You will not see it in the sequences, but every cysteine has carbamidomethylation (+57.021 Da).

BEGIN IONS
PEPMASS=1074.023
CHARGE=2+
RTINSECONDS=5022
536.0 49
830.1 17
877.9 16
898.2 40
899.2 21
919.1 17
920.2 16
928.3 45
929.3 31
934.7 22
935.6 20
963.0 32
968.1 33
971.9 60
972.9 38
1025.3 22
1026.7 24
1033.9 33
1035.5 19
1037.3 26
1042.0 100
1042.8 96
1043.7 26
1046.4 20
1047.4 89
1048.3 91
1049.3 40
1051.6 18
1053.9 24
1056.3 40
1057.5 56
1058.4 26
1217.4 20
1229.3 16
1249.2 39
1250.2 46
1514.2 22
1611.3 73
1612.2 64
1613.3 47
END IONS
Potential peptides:
1. DYKEPPPAPLFEAGELTSW (40%)
Observed mass: 2146.031 Da
Fragment assignments:
m/z 1611.3: y15
m/z 1612.2: y15+i
m/z 971.9: b18²⁺
m/z 536.0: b4
m/z 928.3: b17²⁺
m/z 898.2: b8
m/z 1249.2: y11
m/z 934.7: y17²⁺
m/z 899.2: b8+i
m/z 877.9: b16²⁺

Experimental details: The proteins were cleaved with trypsin. Fragmented by CID. MS2 resolution: low (0.5 m/z tolerance).